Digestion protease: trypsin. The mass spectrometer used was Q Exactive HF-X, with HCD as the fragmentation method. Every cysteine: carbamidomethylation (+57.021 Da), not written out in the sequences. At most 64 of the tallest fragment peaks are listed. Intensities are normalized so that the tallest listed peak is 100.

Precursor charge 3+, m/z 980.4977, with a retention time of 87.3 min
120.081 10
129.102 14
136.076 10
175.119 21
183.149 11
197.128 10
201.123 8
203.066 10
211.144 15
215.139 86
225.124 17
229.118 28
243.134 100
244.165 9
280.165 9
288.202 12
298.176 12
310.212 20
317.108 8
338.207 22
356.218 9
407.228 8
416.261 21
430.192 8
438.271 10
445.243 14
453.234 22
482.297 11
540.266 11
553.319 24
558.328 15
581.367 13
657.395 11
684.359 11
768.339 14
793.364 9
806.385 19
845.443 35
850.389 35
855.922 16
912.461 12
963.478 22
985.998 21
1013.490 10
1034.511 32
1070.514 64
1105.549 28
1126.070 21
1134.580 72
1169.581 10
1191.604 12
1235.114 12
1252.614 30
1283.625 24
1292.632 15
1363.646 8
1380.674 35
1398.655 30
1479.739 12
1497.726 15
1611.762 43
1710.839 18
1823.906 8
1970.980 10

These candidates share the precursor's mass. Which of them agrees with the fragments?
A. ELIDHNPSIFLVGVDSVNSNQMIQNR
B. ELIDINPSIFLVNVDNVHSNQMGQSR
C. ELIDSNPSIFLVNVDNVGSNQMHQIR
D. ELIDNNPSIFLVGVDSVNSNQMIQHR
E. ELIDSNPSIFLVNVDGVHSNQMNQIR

C = ELIDSNPSIFLVNVDNVGSNQMHQIR. Matched b and y ions by option: 5 for A, 6 for B, 25 for C, 8 for D and 20 for E.

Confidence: 99%
Matched peaks:
imm. F: 120.081
y(1): 175.119
int. SI: 201.123
int. DS: 203.066
a(2): 215.139
b(2)-H2O: 225.124
int. ID: 229.118
b(2): 243.134
int. PSI-H2O: 280.165
y(2): 288.202
int. PSI: 298.176
int. DSN: 317.108
b(3)-H2O: 338.207
b(3): 356.218
y(3): 416.261
int. IDSN: 430.192
int. PSIF: 445.243
b(4)-H2O: 453.234
b(5)-H2O: 540.266
y(4): 553.319
int. PSIFL: 558.328
int. PSIFLV: 657.395
y(5): 684.359
y(14) 2+: 806.385
y(15) 2+: 855.922
y(16) 2+: 912.461
y(17) 2+: 985.998
y(8): 1013.490
y(9): 1070.514
y(20)-NH3 2+: 1126.070
y(20) 2+: 1134.580
y(10): 1169.581
y(21) 2+: 1191.604
y(22) 2+: 1235.114
y(11): 1283.625
y(23) 2+: 1292.632
y(12): 1398.655
y(13): 1497.726
y(14): 1611.762
y(15): 1710.839
y(16): 1823.906
y(17): 1970.980